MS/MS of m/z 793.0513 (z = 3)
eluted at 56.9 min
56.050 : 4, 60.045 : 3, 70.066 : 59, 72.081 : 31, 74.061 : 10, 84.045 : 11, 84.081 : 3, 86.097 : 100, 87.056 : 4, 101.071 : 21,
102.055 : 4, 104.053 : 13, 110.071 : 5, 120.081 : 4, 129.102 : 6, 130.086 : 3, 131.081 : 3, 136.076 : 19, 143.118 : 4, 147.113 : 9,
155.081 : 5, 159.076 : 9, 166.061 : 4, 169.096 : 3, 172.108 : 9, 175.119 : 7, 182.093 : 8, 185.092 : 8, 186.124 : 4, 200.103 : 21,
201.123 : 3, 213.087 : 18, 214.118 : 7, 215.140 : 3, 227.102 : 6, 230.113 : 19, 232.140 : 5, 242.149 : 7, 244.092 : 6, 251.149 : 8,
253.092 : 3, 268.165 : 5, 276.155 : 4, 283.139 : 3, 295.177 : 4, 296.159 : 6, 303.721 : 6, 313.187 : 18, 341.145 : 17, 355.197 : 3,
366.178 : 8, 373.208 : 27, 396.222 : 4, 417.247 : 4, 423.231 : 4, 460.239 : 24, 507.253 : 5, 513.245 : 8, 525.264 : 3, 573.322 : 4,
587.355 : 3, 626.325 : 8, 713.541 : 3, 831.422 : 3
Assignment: IHDFIMSLPDQYDTQISPEK
Estimated confidence: very likely, 90%
Mods: none | Bonds covered: 9 of 19 | Precursor neutral mass: 2376.132 Da | Order not fixed by the main ion series: I1-H2, M6-Q15
Fragment assignments: 147.113 (y1); 74.061 (y1 2+); 276.155 (y2); 373.208 (y3); 460.239 (y4); 573.322 (y5); 251.149 (b2); 366.178 (b3); 513.245 (b4); 626.325 (b5); 129.102 (y1-H2O); 130.086 (y1-NH3); 355.197 (y3-H2O); 185.092 (int SP); 201.123 (int SL); 213.087 (int PD); 227.102 (int PE); 230.113 (int TQ); 242.149 (int QI); 244.092 (int DQ); 253.092 (int HD); 341.145 (int PDQ); 60.045 (imm(S)); 70.066 (imm(P)); 84.045 (imm(E-H2O)); 84.081 (imm(K-NH3)); 86.097 (imm(L/I)); 101.071 (imm(Q)); 102.055 (imm(E)); 104.053 (imm(M)); 110.071 (imm(H)); 120.081 (imm(F)); 136.076 (imm(Y))

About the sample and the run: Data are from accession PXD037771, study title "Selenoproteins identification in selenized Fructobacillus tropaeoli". Species sampled: Fructobacillus tropaeoli. The sample: strain: CRL 2034; material: cell-free extract; medium: MRSf; time: 24 h growth; extract: size-exclusion chromatography selenium peak fraction, trypsin digest. The protein sample was treated with trypsin for digestion. Instrument and fragmentation method: Q Exactive HF, HCD.